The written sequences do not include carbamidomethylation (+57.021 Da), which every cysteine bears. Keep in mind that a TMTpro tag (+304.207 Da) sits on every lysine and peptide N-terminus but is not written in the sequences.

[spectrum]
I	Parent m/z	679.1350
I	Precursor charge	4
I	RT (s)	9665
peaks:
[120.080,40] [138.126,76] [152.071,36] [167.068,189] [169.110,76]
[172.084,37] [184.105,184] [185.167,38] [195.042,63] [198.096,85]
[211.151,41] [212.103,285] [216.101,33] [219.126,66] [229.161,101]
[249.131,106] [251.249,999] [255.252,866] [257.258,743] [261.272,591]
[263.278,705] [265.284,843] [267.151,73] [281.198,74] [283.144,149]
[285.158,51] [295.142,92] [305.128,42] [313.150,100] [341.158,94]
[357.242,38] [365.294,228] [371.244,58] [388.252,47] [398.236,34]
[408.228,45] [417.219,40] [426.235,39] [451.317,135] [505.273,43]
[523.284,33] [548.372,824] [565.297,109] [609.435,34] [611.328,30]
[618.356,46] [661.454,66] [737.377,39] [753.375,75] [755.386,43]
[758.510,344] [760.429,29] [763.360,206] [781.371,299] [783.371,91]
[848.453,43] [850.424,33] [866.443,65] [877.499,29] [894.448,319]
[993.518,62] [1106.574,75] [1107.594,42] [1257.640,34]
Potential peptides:
  MEDTLVNNVPLPNTLPLPK | strong
Mods: only the fixed ones | Formula: C110[13C]14H207N25[15N]4O35S | Matched intensity: 26% | Backbone bonds with an ion: 8 of 18 | Protein match: Protein PRRC2C isoform X2 (Prrc2c, A0A9J7JSD1) | Position in protein: 2178-2196 | Taxon: Cricetulus griseus | Residues the ladder does not order: M1-E2, D3-T4, N7-L15
Assignments: 451.317 y1+, 548.372 y2+, 661.454 y3+, 758.510 y4+, 565.297 b2+, 781.371 b4+, 894.448 b5+, 993.518 b6+, 371.244 y4-NH3++, 763.360 b4-H2O+, 753.375 a4+, 295.142 PNT-H2O internal, 313.150 PNT internal, 426.235 LPNT internal, 523.284 PLPNT internal

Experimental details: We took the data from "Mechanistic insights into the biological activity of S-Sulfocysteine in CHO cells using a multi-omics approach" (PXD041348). Organism: Cricetulus griseus. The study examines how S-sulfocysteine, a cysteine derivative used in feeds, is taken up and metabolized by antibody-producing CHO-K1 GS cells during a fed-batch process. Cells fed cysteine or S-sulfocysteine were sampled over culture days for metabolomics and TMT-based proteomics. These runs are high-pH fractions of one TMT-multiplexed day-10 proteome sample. Conditions of this sample: run type: fraction series; strain: CHO-K1 GS; material: cells; extract: tryptic peptides, high pH reversed-phase fraction; fraction: fraction 3. Protease for the digest: trypsin. Analysis was carried out on timsTOF Pro.